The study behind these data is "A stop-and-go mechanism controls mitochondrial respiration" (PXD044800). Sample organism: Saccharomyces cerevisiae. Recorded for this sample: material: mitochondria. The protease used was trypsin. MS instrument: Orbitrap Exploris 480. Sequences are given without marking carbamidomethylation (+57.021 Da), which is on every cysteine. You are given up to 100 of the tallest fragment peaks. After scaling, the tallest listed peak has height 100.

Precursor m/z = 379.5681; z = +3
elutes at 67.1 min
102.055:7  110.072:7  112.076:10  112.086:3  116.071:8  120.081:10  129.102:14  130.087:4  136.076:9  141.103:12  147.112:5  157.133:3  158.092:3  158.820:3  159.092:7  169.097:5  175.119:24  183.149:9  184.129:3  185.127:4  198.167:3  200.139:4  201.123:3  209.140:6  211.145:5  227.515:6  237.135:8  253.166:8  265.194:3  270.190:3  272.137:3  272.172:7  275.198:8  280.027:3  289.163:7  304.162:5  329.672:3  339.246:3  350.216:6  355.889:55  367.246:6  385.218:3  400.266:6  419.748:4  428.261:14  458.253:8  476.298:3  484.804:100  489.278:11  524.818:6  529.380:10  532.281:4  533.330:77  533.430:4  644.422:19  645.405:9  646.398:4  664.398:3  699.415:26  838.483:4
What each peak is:
- imm. R-NH3, 112.09
- a2+, 141.10
- y1-NH3+, 158.09
- b2+, 169.10
- y1+, 175.12
- int PL-CO, 183.15
- int LS, 201.12
- int PL, 211.15
- int LR, 270.19
- y2-NH3+, 272.14
- y2+, 289.16
- y9+++, 355.89
- int PLR, 367.25
- y3-NH3+, 385.22
- y7-NH3++, 419.75
- y7++, 428.26
- y8++, 484.80
- y4+, 489.28
- y9-NH3++, 524.82
- y9++, 533.33
- y6+, 699.42
- y7-NH3+, 838.48
Hits:
1. APLRPLSINR | 99%
Mods: none
Elemental formula: C50H89N17O13
Calculated monoisotopic mass: 1135.6826 Da
Bond coverage: 7 of 9
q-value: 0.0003
Protein: Pentamidine resistance factor, mitochondrial (PNT1, P38969)
Protein positions: 174-183
Stretches of unproven order: P5-L6, S7-I8